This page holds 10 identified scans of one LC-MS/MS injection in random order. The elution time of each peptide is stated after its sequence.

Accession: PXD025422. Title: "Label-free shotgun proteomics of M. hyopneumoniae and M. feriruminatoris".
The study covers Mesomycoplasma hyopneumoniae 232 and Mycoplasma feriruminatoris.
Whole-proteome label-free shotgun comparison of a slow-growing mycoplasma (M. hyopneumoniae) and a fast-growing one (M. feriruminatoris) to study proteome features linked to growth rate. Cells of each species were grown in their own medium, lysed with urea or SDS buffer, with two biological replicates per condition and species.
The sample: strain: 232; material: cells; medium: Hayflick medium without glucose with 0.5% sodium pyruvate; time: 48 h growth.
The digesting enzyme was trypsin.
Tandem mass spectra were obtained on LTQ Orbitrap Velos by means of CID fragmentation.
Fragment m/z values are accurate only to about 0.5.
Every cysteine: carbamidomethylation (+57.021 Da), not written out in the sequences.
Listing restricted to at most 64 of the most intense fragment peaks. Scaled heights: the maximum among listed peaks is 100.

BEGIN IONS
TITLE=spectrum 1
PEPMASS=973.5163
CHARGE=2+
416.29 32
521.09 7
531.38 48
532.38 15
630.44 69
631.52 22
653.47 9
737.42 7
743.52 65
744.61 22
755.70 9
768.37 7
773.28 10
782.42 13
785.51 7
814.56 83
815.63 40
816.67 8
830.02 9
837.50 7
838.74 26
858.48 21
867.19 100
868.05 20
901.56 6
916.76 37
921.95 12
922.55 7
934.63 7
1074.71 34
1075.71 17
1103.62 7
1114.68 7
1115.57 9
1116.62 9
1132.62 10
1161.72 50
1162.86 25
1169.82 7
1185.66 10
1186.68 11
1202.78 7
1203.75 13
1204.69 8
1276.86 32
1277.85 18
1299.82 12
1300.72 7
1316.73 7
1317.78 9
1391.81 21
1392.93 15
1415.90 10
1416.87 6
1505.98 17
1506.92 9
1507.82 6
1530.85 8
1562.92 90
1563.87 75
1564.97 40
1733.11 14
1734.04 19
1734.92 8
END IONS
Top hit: NVGIGNDDSLFALVDGIVK (confident)
Fragment ions: {"y4": 416.29, "y5": 531.38, "y5 13C": 532.38, "y6": 630.44, "y6 13C": 631.52, "b7-NH3": 653.47, "y7": 743.52, "y7 13C": 744.61, "b8-NH3": 768.37, "b8": 785.51, "y8": 814.56, "y8 13C": 815.63, "y16++": 838.74, "y17++": 867.19, "y18++": 916.76, "y10": 1074.71, "y10 13C": 1075.71, "b11-H2O": 1114.68, "b11-NH3": 1115.57, "b11": 1132.62, "y11": 1161.72, "y11 13C": 1162.86, "b12-H2O": 1185.66, "b12-NH3": 1186.68, "b12": 1203.75, "b12 13C": 1204.69, "y12": 1276.86, "y12 13C": 1277.85, "b13": 1316.73, "y13": 1391.81, "y13 13C": 1392.93, "b14": 1415.90, "b14 13C": 1416.87, "y14": 1505.98, "y14 13C": 1506.92, "b15": 1530.85, "y15": 1562.92, "y15 13C": 1563.87, "y17": 1733.11, "y17 13C": 1734.04}
RT (min): 116.7

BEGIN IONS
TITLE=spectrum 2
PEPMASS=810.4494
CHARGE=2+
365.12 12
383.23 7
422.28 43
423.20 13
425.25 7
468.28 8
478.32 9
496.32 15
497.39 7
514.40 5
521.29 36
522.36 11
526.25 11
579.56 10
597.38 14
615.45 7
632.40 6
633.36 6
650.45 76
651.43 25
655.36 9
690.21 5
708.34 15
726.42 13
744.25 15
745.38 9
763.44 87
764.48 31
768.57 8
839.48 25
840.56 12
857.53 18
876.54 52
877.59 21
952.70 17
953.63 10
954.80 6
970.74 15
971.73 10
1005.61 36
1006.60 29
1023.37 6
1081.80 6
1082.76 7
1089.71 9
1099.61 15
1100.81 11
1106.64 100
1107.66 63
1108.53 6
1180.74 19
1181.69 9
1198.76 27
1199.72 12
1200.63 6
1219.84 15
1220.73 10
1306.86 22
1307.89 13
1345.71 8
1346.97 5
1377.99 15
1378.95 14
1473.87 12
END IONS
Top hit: EIASITEIIEVFQK (confident)
Fragment ions: {"b4-H2O": 383.23, "y3": 422.28, "y3 13C": 423.20, "b5-H2O": 496.32, "b5": 514.40, "y4": 521.29, "y4 13C": 522.36, "b6-H2O": 597.38, "b6": 615.45, "y5-H2O": 632.40, "y5-NH3": 633.36, "y5": 650.45, "y5 13C": 651.43, "b7-H2O": 726.42, "y6": 763.44, "y6 13C": 764.48, "b8-H2O": 839.48, "b8-H2O 13C": 840.56, "b8": 857.53, "y7": 876.54, "y7 13C": 877.59, "b9": 970.74, "b9 13C": 971.73, "y8": 1005.61, "y8 13C": 1006.60, "y9-NH3": 1089.71, "b10": 1099.61, "y9": 1106.64, "y9 13C": 1107.66, "b11-H2O": 1180.74, "b11-H2O 13C": 1181.69, "b11": 1198.76, "b11 13C": 1199.72, "y10": 1219.84, "y10 13C": 1220.73, "y11": 1306.86, "y11 13C": 1307.89, "b12": 1345.71, "b13": 1473.87}
RT (min): 115.1

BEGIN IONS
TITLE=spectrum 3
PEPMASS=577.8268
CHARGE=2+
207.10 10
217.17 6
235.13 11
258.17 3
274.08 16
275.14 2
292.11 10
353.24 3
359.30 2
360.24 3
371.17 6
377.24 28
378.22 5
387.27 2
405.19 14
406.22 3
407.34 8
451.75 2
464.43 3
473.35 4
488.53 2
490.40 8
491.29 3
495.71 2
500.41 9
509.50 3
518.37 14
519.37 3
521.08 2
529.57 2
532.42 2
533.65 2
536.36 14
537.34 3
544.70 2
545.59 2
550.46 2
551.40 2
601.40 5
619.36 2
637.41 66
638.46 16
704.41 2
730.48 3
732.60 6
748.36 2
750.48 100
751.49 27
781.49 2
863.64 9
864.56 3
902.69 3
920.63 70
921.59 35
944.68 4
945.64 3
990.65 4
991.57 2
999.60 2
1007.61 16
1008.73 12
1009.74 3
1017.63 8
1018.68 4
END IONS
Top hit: FSGLLTEFLK (confident)
Fragment ions: {"a2": 207.10, "b2-H2O": 217.17, "b2": 235.13, "b3-H2O": 274.08, "b3": 292.11, "a4": 377.24, "b4-H2O": 387.27, "b4": 405.19, "b4 13C": 406.22, "y3": 407.34, "b5-H2O": 500.41, "b5": 518.37, "y4": 536.36, "y4 13C": 537.34, "b6-H2O": 601.40, "y5": 637.41, "y5 13C": 638.46, "b7-H2O": 730.48, "b7": 748.36, "y6": 750.48, "y6 13C": 751.49, "y7": 863.64, "y7 13C": 864.56, "y8": 920.63, "y8 13C": 921.59, "y9": 1007.61, "y9 13C": 1008.73}
RT (min): 100.5

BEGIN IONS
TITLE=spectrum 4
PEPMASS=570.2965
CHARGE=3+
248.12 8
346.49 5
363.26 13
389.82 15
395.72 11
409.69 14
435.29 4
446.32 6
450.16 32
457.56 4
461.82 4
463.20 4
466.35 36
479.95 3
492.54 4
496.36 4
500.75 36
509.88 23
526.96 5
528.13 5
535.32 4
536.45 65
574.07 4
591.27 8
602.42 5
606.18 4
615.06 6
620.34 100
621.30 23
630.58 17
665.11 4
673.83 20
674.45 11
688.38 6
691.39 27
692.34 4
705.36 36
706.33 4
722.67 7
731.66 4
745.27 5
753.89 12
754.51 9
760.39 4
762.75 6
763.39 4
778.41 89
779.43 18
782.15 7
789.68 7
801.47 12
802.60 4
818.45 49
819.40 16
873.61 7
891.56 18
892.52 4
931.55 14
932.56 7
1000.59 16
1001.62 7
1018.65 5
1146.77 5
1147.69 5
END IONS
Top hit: LADYQNLLSAGISDTK (confident)
Fragment ions: {"y2": 248.12, "y3": 363.26, "y8++": 389.82, "b7++": 409.69, "a4": 435.29, "y9++": 446.32, "y4": 450.16, "b4": 463.20, "b8++": 466.35, "b9-H2O++": 500.75, "b9++": 509.88, "b10-H2O++": 536.45, "b5": 591.27, "y6-H2O": 602.42, "y6": 620.34, "y6 13C": 621.30, "b12++": 630.58, "b13++": 673.83, "b6-NH3": 688.38, "y7": 691.39, "y7 13C": 692.34, "b6 or y13++": 705.36, "y14-H2O++": 753.89, "y8-H2O": 760.39, "y8": 778.41, "y8 13C": 779.43, "b7-NH3": 801.47, "b7-NH3 13C": 802.60, "b7": 818.45, "b7 13C": 819.40, "y9": 891.56, "y9 13C": 892.52, "b8": 931.55, "b8 13C": 932.56, "b9-H2O": 1000.59, "b9-H2O 13C": 1001.62, "b9": 1018.65}
RT (min): 82.2

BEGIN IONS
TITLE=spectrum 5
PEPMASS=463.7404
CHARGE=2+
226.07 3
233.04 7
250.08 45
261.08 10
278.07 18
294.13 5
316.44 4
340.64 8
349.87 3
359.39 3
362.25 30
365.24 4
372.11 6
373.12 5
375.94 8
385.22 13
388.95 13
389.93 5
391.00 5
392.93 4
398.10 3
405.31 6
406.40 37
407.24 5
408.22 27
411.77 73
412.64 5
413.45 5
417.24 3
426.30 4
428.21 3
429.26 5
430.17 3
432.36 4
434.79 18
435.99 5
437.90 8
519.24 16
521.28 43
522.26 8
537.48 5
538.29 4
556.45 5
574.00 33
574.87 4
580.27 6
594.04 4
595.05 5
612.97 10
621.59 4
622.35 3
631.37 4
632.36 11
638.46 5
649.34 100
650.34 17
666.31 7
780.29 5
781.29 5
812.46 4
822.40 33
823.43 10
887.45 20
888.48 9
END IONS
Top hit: NYQIFNK (confident)
Fragment ions: {"a2": 250.08, "b2-NH3 or y2": 261.08, "b2": 278.07, "y3": 408.22, "b4": 519.24, "y4": 521.28, "y4 13C": 522.26, "y5-H2O": 631.37, "y5-NH3": 632.36, "y5": 649.34, "y5 13C": 650.34, "b5": 666.31, "b6": 780.29, "y6": 812.46}
RT (min): 51.3

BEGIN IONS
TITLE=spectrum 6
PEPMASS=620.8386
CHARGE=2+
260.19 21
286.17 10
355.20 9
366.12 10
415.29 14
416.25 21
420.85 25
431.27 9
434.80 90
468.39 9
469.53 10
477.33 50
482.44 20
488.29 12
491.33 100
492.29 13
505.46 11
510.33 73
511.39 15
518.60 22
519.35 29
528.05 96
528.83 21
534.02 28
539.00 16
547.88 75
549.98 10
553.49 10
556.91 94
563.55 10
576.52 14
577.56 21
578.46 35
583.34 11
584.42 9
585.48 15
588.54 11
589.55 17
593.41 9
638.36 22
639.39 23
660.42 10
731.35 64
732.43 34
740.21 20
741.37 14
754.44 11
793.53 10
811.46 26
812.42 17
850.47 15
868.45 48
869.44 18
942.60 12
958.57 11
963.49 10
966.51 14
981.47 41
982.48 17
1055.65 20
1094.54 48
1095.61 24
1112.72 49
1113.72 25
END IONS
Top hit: KGPFADDHLLK (confident)
Fragment ions: {"y2": 260.19, "b8++": 434.80, "b9++": 491.33, "y4": 510.33, "y4 13C": 511.39, "b10++ or y10-H2O++": 547.88, "y10++": 556.91, "b7": 731.35, "b7 13C": 732.43, "y7": 811.46, "y7 13C": 812.42, "b8-H2O": 850.47, "b8": 868.45, "b8 13C": 869.44, "y8": 958.57, "b9-H2O": 963.49, "b9": 981.47, "b9 13C": 982.48, "y9": 1055.65, "b10": 1094.54, "b10 13C": 1095.61, "y10": 1112.72, "y10 13C": 1113.72}
RT (min): 47.9

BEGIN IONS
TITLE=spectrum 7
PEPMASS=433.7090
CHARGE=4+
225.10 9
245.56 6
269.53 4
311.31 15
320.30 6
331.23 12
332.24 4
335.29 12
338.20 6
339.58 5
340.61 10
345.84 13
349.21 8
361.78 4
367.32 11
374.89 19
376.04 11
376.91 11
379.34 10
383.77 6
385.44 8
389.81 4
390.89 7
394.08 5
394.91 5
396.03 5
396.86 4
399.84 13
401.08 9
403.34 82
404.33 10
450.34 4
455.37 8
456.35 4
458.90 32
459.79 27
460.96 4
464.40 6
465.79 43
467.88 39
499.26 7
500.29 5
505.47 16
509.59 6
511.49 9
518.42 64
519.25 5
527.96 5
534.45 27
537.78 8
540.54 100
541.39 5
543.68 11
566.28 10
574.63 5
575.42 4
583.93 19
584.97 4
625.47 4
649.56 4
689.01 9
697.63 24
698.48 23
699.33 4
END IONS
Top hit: LSHPMMTEGSSNQGKK (confident)
Fragment ions: {"y6++": 331.23, "b3": 338.20, "y7++": 374.89, "b7++": 399.84, "y8++": 403.34, "y9-H2O++": 458.90, "y13+++": 465.79, "y9++": 467.88, "y14+++": 511.49, "y10++": 518.42, "y15+++": 540.54, "b5": 566.28, "y11++": 583.93}
RT (min): 23.8

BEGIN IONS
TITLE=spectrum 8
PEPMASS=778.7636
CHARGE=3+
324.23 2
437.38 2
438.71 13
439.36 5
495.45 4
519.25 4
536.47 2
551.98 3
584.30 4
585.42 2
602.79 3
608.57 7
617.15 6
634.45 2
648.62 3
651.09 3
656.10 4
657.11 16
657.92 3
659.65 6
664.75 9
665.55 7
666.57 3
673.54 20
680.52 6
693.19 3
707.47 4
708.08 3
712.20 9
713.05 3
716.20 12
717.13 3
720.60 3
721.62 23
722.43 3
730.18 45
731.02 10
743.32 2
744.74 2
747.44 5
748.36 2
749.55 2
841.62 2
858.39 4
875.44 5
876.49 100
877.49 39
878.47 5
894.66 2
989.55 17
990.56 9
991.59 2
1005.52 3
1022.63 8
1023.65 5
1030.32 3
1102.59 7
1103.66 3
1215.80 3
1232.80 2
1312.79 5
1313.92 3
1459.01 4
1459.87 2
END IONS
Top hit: QKIENVYFPLLIPQDFIEK (confident)
Fragment ions: {"y7++ or b7++": 438.71, "y4-NH3": 519.25, "y4": 536.47, "y11++": 657.11, "b11-H2O++ or b11-NH3++": 664.75, "b11++": 673.54, "y12-H2O++ or b12-NH3++": 721.62, "b12++": 730.18, "b7": 875.44, "y7": 876.49, "y7 13C": 877.49, "y8": 989.55, "y8 13C": 990.56, "b8-NH3": 1005.52, "b8": 1022.63, "b8 13C": 1023.65, "y9": 1102.59, "y10": 1215.80, "b10": 1232.80, "y11": 1312.79, "y11 13C": 1313.92}
RT (min): 107.8

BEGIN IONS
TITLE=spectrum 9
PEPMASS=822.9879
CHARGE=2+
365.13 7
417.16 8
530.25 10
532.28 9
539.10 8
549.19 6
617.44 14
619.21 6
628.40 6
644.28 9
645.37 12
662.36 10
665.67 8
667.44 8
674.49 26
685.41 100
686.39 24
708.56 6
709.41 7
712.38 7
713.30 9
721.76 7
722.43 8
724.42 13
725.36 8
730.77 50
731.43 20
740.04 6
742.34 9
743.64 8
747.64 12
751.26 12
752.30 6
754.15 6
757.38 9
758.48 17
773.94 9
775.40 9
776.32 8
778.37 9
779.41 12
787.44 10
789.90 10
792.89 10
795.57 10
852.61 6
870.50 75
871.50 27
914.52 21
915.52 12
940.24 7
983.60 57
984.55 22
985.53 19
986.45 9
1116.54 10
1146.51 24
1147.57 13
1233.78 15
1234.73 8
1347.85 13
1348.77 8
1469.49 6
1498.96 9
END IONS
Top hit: AIINSYLGKPAGSLIK (confident)
Fragment ions: {"y12++": 617.44, "b6-H2O": 644.28, "b6-NH3": 645.37, "b6": 662.36, "y7-H2O": 667.44, "y13++": 674.49, "y7": 685.41, "y7 13C": 686.39, "y14++": 730.77, "b7-H2O": 757.38, "b7-NH3": 758.48, "b7": 775.40, "y15++": 787.44, "y9-H2O": 852.61, "y9": 870.50, "y9 13C": 871.50, "y10": 983.60, "y10 13C": 984.55, "y12": 1233.78, "y12 13C": 1234.73, "y13": 1347.85, "y13 13C": 1348.77, "b15": 1498.96}
RT (min): 70.9

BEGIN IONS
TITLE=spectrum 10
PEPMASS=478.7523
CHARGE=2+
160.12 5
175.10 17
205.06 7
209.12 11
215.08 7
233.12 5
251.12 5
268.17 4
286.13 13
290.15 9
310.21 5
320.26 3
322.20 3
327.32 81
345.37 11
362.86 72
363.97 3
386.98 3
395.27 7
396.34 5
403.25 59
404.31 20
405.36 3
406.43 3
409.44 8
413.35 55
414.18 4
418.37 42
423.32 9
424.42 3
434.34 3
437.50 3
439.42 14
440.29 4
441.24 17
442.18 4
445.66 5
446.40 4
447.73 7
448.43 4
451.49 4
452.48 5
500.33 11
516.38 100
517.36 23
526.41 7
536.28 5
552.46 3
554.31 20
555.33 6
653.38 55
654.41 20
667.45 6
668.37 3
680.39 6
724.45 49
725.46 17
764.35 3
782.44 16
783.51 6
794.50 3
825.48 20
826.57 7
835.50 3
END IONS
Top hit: MTAHLIDR (confident)
Fragment ions: {"y1": 175.10, "a2": 205.06, "b2-H2O": 215.08, "b2": 233.12, "b3-H2O": 286.13, "y2": 290.15, "y5++": 327.32, "y6++": 362.86, "y3": 403.25, "y3 13C": 404.31, "y7++": 413.35, "b4": 441.24, "b4 13C": 442.18, "y4": 516.38, "y4 13C": 517.36, "b5-H2O": 536.28, "b5": 554.31, "b5 13C": 555.33, "y5": 653.38, "y5 13C": 654.41, "b6": 667.45, "b6 13C": 668.37, "y6": 724.45, "y6 13C": 725.46, "b7-H2O": 764.35, "b7": 782.44, "b7 13C": 783.51, "y7": 825.48, "y7 13C": 826.57}
RT (min): 34.6